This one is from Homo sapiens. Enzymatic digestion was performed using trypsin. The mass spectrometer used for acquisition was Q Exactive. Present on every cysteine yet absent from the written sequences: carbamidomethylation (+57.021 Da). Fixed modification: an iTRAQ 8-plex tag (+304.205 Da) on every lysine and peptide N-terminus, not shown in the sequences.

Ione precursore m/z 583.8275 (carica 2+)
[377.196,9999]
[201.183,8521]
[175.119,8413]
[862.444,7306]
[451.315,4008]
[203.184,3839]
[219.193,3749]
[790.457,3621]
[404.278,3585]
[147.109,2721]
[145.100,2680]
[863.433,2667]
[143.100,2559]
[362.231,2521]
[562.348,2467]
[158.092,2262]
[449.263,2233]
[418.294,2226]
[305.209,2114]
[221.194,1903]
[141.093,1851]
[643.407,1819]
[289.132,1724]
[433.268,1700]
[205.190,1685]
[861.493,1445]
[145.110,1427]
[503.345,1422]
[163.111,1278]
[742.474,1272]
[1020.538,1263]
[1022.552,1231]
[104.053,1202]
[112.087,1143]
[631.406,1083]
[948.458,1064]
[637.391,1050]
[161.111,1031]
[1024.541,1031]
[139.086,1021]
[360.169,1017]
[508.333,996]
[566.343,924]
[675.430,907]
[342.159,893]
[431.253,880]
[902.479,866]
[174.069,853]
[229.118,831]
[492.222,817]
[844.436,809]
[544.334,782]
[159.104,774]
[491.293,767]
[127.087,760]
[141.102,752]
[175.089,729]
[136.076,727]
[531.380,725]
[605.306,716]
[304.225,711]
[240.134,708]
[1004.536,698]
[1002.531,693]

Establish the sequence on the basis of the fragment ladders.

The uncharged mass of the precursor at m/z 583.8275 (2+) is 1165.640 Da.

The y-ion series, read from the C-terminus, with a start of 19.018 (water plus a proton):
y1 175.119: +156.101 = R
y3 377.196: +202.077 = possibly A + M, or D + S, or T + T
y4 492.222: +115.026 = D
y5 605.306: +113.084 = L/I
Gap from the last y ion to MH+: 561.34 = possibly A + W, or R + T, after taking off the terminal +304.21

The b series is read from the N-terminus and starts from a proton (1.007):
b1 362.231: +361.224 = G with the terminal +304.21
b2 449.263: +87.032 = S
b3 562.348: +113.085 = L/I
b4 675.430: +113.082 = L/I
b5 790.457: +115.027 = D
b6 861.493: +71.036 = A
Step from the last b ion to MH+ less water: 287.14 = possibly M + R, or T + W

b 861.493 plus y 175.119 differs from the neutral mass plus two protons by 131.04 = M

The spectrum is assigned to GSILDAMR, calculated mass 1165.643 Da. The steps do not tell L from I, so the letters chosen there are not shown by the ladders.

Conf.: confident
Assignments: y(3) at 377.20, y(1) at 175.12, b(5) at 790.46, b(1) at 362.23, b(3) at 562.35, y(1)-NH3 at 158.09, b(2) at 449.26, cleaved tag at 305.21, y(2)-NH3 at 289.13, b(6) at 861.49, imm M at 104.05, imm R-NH3 at 112.09, y(3)-NH3 at 360.17, b(4) at 675.43, b(2)-H2O at 431.25, y(4) at 492.22, b(3)-H2O at 544.33, y(5) at 605.31